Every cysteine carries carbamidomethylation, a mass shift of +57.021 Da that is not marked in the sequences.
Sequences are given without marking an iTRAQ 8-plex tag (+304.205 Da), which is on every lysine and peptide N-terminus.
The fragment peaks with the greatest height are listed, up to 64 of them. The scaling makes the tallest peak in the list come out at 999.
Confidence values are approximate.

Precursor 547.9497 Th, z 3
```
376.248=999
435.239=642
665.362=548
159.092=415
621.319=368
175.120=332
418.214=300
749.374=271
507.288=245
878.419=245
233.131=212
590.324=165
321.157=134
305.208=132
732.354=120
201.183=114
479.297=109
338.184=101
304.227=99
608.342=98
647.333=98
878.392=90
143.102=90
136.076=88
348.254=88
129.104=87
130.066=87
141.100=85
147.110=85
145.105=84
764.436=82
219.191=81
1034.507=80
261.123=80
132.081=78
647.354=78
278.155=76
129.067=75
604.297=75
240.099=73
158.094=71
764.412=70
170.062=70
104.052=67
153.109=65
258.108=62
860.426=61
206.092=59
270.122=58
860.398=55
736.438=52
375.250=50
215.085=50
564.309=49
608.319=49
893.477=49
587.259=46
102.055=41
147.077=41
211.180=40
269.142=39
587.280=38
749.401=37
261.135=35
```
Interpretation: AMTGVEQWPYR
How sure: 99%
Matched intensity: 74% | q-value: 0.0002 | Observed mass: 1640.827 Da | Order taken from the database: none
Assignments:
```
376.248=999 b1
435.239=642 y3
665.362=548 b4
159.092=415 immonium W
621.319=368 y4
175.120=332 y1
418.214=300 y3-NH3
749.374=271 y5
507.288=245 b2
878.419=245 y6
233.131=212 int PY-CO
590.324=165 b3-H2O
321.157=134 y2-NH3
305.208=132 none
732.354=120 y5-NH3
201.183=114 none
479.297=109 a2
338.184=101 y2
304.227=99 none
608.342=98 b3
647.333=98 none
878.392=90 none
143.102=90 none
136.076=88 immonium Y
348.254=88 a1
129.104=87 none
130.066=87 none
141.100=85 none
147.110=85 none
145.105=84 none
764.436=82 b5
219.191=81 none
1034.507=80 y8
261.123=80 int PY
132.081=78 none
647.354=78 b4-H2O
278.155=76 none
129.067=75 none
604.297=75 y4-NH3
240.099=73 int EQ-H2O
158.094=71 y1-NH3
764.412=70 none
170.062=70 none
104.052=67 immonium M
153.109=65 none
258.108=62 int EQ
860.426=61 none
206.092=59 none
270.122=58 none
860.398=55 y6-H2O
736.438=52 a5
375.250=50 none
215.085=50 none
564.309=49 none
608.319=49 none
893.477=49 b6
587.259=46 none
102.055=41 immonium E
147.077=41 none
211.180=40 none
269.142=39 none
587.280=38 none
749.401=37 none
261.135=35 none
```

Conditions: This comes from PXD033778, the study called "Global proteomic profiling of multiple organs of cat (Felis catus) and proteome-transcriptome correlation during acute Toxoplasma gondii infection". This sample is of Felis catus origin. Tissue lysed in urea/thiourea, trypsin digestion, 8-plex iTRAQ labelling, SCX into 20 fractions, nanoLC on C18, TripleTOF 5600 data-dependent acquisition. Experimental condition: time: 7 days post-infection. Enzyme: trypsin. Spectra were acquired on TripleTOF 5600.